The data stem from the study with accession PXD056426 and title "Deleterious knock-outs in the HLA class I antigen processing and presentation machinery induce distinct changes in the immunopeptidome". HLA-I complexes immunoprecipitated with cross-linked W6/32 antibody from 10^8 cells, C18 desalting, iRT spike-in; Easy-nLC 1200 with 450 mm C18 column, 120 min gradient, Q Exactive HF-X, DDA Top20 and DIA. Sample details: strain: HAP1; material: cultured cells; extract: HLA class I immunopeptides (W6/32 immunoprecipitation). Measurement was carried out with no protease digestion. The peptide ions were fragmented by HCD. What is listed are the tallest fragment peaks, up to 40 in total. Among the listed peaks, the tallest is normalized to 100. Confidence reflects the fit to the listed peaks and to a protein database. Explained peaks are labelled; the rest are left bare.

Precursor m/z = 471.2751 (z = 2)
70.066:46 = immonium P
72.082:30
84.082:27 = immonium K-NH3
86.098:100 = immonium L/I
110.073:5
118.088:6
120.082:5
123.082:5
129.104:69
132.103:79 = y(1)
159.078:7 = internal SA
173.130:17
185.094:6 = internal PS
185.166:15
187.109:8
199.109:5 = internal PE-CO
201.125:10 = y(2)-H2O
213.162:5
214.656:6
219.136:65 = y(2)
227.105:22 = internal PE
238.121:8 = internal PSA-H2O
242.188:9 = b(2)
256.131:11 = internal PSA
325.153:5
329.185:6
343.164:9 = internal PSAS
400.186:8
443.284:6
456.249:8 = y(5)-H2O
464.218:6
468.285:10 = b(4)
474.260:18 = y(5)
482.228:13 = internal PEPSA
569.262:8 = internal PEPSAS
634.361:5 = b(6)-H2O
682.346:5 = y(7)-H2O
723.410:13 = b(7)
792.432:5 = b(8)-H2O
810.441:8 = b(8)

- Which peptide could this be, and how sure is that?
  KLPEPSASL (near certain)

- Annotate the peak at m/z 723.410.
  m/z 723.410 = b(7); the first 7 residues (KLPEPSA), charge 1+.

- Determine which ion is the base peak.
  The peak at m/z 86.098 comes from immonium L/I, that is, the immonium ion of leucine or isoleucine.

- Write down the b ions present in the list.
  b2, b4, b7 and b8.